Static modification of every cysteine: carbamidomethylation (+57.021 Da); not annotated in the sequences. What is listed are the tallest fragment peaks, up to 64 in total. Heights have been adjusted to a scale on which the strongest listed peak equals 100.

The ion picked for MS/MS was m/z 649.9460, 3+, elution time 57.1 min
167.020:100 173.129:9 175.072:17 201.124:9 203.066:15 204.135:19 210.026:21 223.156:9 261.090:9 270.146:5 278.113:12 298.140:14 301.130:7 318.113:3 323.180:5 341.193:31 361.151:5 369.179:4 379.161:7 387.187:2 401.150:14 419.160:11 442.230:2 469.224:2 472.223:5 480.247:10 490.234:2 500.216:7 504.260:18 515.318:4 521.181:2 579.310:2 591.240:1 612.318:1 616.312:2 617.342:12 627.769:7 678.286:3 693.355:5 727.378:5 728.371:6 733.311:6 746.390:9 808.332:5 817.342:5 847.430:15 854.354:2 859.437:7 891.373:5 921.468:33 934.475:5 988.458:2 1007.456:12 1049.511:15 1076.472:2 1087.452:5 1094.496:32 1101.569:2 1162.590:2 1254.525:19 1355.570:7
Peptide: DSIGGYTCSCTELYHGK (0.99)
Modified residues: only the fixed ones
Mass error: +1.2 ppm
Matched intensity: 43%
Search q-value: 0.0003
Matched peaks:
175.07 a2
203.07 b2
204.14 y2
278.11 internal GGY
298.14 b3-H2O
341.19 y3
379.16 internal GGYT
504.26 y4
617.34 y5
627.77 y10²⁺
678.29 y11²⁺
728.37 y6-H2O
746.39 y6
808.33 y14-NH3²⁺
847.43 y7
1007.46 y8
1076.47 y9-H2O
1094.50 y9
1254.53 y10
1355.57 y11

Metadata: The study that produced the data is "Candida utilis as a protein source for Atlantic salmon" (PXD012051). This one is from Salmo salar. Conditions of this sample: material: blood plasma. Proteolysis: trypsin. Run on Q Exactive.